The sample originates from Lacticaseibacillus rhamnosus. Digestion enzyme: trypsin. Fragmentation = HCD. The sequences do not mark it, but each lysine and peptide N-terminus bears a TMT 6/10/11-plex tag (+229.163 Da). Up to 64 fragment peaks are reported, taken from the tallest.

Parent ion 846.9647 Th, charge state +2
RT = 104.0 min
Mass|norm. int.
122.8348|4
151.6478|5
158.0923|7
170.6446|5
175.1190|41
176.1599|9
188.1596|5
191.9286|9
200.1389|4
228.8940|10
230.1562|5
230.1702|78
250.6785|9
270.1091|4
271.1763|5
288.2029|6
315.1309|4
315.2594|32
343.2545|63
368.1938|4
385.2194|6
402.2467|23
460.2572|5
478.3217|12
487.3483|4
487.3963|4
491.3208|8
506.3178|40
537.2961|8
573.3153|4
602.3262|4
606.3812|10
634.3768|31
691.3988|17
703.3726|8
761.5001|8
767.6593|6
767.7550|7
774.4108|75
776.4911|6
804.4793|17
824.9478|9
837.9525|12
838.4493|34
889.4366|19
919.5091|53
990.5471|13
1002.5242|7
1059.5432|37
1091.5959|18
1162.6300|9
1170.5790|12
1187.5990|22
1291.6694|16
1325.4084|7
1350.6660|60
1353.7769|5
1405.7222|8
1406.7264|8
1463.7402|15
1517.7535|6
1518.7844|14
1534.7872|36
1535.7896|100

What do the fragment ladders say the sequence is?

The 2+ precursor at m/z 846.9647 corresponds to a neutral mass of 1691.915 Da.

The y ladder begins at 19.018 (water plus a proton) and is read from the C-terminus:
y1 175.1190: +156.1012 = R
y2 288.2029: +113.0839 = L/I
y3 402.2467: +114.0438 = N
y5 602.3262: +200.0795 = a gap that could be A + E, or C + P
y6 703.3726: +101.0464 = T
y7 774.4108: +71.0382 = A
y8 889.4366: +115.0258 = D
y9 1002.5242: +113.0876 = L/I
y10 1059.5432: +57.0190 = G
y11 1187.5990: +128.0558 = Q
y12 1350.6660: +163.0670 = Y
Beyond the last y ion, up to the whole peptide (MH+): 342.26 = L/I with the terminal +229.16

b fragments, read from the N-terminus, starting with one proton (1.007):
b1 343.2545: +342.2472 = L/I with the terminal +229.16
b2 506.3178: +163.0633 = Y
b3 634.3768: +128.0590 = Q
b4 691.3988: +57.0220 = G
b5 804.4793: +113.0805 = L/I
b6 919.5091: +115.0298 = D
b7 990.5471: +71.0380 = A
b8 1091.5959: +101.0488 = T
b9 1162.6300: +71.0341 = A
b10 1291.6694: +129.0394 = E
b11 1405.7222: +114.0528 = N
End of the b ladder to MH+ - H2O: 269.19 = a gap that could be L/I + R

This spectrum was matched to LYQGIDATAENLR, which has a computed mass of 1691.905 Da. Telling L from I takes more than these masses.

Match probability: 99%
Explained peaks: 158.0923 y1-NH3 | 175.1190 y1 | 230.1702 tag ion | 271.1763 y2-NH3 | 288.2029 y2 | 315.1309 internal AEN | 315.2594 a1 | 343.2545 b1 | 385.2194 y3-NH3 | 402.2467 y3 | 478.3217 a2 | 506.3178 b2 | 602.3262 y5 | 606.3812 a3 | 634.3768 b3 | 691.3988 b4 | 703.3726 y6 | 774.4108 y7 | 776.4911 a5 | 804.4793 b5 | 837.9525 p-H2O++ | 838.4493 p-NH3++ | 889.4366 y8 | 919.5091 b6 | 990.5471 b7 | 1002.5242 y9 | 1059.5432 y10 | 1091.5959 b8 | 1162.6300 b9 | 1170.5790 y11-NH3 | 1187.5990 y11 | 1291.6694 b10 | 1350.6660 y12 | 1405.7222 b11 | 1406.7264 b11 iso1